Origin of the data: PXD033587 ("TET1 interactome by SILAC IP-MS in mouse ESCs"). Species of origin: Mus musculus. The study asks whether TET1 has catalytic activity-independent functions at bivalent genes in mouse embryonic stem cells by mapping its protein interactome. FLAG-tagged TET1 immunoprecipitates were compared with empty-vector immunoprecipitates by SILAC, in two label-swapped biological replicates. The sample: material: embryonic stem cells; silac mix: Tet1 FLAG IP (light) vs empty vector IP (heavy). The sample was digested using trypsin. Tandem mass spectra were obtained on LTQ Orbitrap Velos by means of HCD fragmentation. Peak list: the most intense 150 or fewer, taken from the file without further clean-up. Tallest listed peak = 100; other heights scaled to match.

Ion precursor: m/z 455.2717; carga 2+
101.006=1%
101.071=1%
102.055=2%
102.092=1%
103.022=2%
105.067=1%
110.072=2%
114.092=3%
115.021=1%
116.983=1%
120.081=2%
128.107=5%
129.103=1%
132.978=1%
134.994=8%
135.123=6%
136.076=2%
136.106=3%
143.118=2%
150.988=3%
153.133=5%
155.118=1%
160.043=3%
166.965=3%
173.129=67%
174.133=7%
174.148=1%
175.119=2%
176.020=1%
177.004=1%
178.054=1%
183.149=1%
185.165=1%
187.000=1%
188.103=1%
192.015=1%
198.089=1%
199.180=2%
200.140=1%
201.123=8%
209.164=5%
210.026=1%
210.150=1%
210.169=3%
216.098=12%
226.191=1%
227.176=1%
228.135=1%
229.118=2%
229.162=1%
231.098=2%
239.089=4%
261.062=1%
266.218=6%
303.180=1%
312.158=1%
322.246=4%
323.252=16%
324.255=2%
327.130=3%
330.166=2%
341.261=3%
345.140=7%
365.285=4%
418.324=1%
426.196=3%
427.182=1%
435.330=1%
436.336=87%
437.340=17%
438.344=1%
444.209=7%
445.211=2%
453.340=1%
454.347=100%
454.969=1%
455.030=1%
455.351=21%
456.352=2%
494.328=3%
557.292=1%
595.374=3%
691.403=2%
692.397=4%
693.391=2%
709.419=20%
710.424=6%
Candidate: SINTEVLK[Label:13C(6)]
Match confidence: 0.99
Molecular formula: C33[13C]6H70N10O14
Calculated mass: 908.5274 Da
Mass error: +1.6 ppm
Cleavages seen: 6 of 7
Precursor neutral mass: 908.529 Da
Residues whose order the peaks leave open: S1-I2
Fragment assignments: 173.13 = a2, 709.42 = y6, 201.12 = b2, 174.13 = a2 M+1, 345.14 = internal-NTE, 444.21 = internal-NTEV, 710.42 = y6 M+1, 135.12 = y1-H2O, 266.22 = y2, 153.13 = y1, 365.29 = y3, 692.40 = y6-NH3, 136.11 = y1-NH3, 595.37 = y5, 494.33 = y4, 327.13 = internal-NTE-H2O, 102.06 = E immonium, 445.21 = internal-NTEV M+1, 330.17 = internal-TEV, 691.40 = y6-H2O, 312.16 = internal-TEV-H2O